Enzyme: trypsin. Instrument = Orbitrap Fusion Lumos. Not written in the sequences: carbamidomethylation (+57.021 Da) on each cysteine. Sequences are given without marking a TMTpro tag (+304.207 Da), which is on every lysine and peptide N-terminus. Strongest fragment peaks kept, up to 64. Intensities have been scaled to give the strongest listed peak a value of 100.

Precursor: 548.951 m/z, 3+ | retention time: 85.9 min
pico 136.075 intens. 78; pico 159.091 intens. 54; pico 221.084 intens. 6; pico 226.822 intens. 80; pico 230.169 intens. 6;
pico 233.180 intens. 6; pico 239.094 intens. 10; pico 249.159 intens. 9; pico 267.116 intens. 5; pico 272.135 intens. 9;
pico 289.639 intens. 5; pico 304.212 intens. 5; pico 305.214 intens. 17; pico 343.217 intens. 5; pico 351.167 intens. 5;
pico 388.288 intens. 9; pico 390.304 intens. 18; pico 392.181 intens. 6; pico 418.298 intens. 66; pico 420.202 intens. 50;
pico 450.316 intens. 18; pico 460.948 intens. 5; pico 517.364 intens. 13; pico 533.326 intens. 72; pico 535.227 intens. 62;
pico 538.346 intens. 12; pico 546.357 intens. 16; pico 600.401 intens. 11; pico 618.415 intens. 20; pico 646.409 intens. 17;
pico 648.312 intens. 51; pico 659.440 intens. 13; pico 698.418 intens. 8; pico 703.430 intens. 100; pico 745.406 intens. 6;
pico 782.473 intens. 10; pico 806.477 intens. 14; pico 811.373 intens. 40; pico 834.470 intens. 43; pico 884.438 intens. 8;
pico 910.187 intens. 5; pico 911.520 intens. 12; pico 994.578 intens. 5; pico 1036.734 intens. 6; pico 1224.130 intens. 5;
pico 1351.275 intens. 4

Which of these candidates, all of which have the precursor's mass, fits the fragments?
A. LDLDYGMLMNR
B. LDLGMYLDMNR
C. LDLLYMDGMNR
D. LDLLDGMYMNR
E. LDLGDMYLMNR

B fits best. Looking at matched b and y ions, we get 4 for A, 9 for B, 4 for C, 4 for D and 5 for E.

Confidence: 99%
Peak identities: 136.08 is imm. Y, 272.14 is y(2)-NH3, 305.21 is whole tag, 390.30 is a(1), 392.18 is int YLD, 418.30 is b(1), 420.20 is y(3), 533.33 is b(2), 535.23 is y(4), 618.42 is a(3), 646.41 is b(3), 648.31 is y(5), 703.43 is b(4), 806.48 is a(5), 811.37 is y(6), 834.47 is b(5)